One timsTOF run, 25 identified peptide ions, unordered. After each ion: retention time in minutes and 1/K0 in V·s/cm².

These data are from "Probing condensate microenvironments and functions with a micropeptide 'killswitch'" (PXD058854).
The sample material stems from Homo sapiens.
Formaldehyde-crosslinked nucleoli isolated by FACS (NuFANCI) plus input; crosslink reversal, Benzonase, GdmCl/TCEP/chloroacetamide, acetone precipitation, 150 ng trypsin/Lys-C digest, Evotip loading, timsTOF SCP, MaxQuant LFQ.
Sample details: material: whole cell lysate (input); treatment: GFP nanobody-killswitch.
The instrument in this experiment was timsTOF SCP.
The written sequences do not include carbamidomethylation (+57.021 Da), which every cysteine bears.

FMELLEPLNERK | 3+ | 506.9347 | 41.8 min | 0.793
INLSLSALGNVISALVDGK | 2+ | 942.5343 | 64.3 min | 1.217
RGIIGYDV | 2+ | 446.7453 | 31.9 min | 0.785
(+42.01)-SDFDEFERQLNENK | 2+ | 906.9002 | 40.9 min | 1.102
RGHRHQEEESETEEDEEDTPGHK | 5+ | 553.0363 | 10.7 min | 0.829
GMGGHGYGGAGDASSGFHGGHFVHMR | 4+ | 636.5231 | 22.0 min | 0.915
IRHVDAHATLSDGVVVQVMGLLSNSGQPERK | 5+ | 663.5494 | 49.9 min | 0.941
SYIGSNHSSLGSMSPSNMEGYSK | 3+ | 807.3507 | 30.3 min | 0.921
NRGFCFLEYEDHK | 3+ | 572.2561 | 31.6 min | 0.825
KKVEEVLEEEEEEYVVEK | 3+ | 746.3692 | 34.2 min | 0.935
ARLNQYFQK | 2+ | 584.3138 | 20.7 min | 0.915
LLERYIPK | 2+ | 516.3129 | 33.5 min | 0.884
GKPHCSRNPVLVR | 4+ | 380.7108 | 11.7 min | 0.745
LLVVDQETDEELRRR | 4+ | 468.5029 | 27.4 min | 0.739
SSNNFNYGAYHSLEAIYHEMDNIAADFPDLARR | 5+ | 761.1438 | 61.5 min | 0.978
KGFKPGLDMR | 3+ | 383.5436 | 19.6 min | 0.724
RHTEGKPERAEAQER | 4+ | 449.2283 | 10.1 min | 0.760
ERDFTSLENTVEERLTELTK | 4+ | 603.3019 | 52.2 min | 0.857
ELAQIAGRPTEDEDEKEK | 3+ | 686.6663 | 17.2 min | 0.944
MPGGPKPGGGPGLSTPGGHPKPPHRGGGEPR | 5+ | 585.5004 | 15.3 min | 0.919
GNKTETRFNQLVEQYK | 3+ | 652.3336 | 28.4 min | 0.865
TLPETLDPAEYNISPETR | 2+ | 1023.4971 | 41.5 min | 1.179
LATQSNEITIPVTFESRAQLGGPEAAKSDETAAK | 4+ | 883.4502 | 40.5 min | 1.108
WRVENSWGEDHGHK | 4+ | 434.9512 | 18.6 min | 0.685
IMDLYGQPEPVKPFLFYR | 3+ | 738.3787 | 50.9 min | 0.936